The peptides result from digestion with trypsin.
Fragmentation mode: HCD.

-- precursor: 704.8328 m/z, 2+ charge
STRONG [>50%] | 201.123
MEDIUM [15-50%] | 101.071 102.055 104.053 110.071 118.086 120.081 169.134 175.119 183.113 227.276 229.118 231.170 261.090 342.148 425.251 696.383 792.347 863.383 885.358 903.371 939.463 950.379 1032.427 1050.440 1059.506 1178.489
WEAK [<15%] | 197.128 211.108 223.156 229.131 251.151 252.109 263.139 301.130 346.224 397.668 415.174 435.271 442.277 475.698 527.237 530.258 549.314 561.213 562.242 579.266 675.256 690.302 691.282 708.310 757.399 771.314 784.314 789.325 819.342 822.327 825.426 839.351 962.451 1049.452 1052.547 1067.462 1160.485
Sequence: EVMEYHNFQLV
ID confidence: very high, 99%
Molecular formula: C64H93N15O19S
Precursor error: +1.2 ppm
Backbone bonds with an ion: 7 of 10
Measured neutral mass: 1407.651 Da
Specificity: one end was not made by the enzyme
Order not fixed by the main ion series: E1-V2, M3-Y5
Explained peaks: 101.071 (immonium Q), 102.055 (a1), 104.053 (immonium M), 110.071 (immonium H), 118.086 (y1), 120.081 (immonium F), 201.123 (a2), 211.108 (b2-H2O), 229.118 (b2), 231.170 (y2), 252.109 (int. HN), 261.090 (int. ME), 301.130 (int. YH), 342.148 (b3-H2O), 415.174 (int. YHN), 527.237 (int. HNFQ), 561.213 (int. MEYH), 562.242 (int. YHNF), 757.399 (y6), 771.314 (b6-H2O), 789.325 (b6), 885.358 (b7-H2O), 903.371 (b7), 1032.427 (b8-H2O), 1050.440 (b8), 1160.485 (b9-H2O), 1178.489 (b9)